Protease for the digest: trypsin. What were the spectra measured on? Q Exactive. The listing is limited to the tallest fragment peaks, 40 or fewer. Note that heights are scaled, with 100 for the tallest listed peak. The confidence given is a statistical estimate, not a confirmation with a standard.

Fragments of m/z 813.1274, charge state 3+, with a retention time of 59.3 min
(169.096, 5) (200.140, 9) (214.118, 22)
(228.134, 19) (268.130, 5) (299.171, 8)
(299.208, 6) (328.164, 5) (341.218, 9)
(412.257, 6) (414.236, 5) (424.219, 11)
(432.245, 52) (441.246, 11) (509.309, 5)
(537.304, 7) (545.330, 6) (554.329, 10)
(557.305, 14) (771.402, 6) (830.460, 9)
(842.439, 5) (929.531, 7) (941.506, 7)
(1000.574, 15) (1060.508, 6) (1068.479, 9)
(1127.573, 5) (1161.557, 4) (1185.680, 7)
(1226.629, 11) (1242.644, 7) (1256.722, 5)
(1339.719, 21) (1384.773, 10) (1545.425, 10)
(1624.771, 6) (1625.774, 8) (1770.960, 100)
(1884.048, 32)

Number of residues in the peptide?
Number of residues: 25.

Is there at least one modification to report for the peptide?
Yes. Modification(s): carbamidomethylation on K15.

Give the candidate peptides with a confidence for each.
AAAINIIPSTTGAAK(cam)AVGEVLPSTK
Certainty: 90%
Other candidates: n/a

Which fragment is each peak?
200.140  internal IN-CO
214.118  b3
228.134  internal IN
299.171  internal AIN
341.218  internal INI
412.257  internal AINI
414.236  y4-H2O
424.219  b5-NH3
432.245  y4
441.246  b5
537.304  b6-NH3
545.330  y5
554.329  b6
830.460  y8
929.531  y9
1000.574  y10
1185.680  y11
1256.722  y12
1384.773  y14
1770.960  y18
1884.048  y19

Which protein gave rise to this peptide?
Glyceraldehyde-3-phosphate dehydrogenase (gapA, A0A0B7GZA6, Treponema phagedenis), residues 213 to 237; the same sequence is also encoded elsewhere (other genes: 3).

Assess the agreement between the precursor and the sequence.
The calculated m/z equals 813.1269; accordingly, the error equals +0.6 ppm.

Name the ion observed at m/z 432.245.
Peak at m/z 432.245, assigned y4: the last 4 residues (PSTK), charge 1+.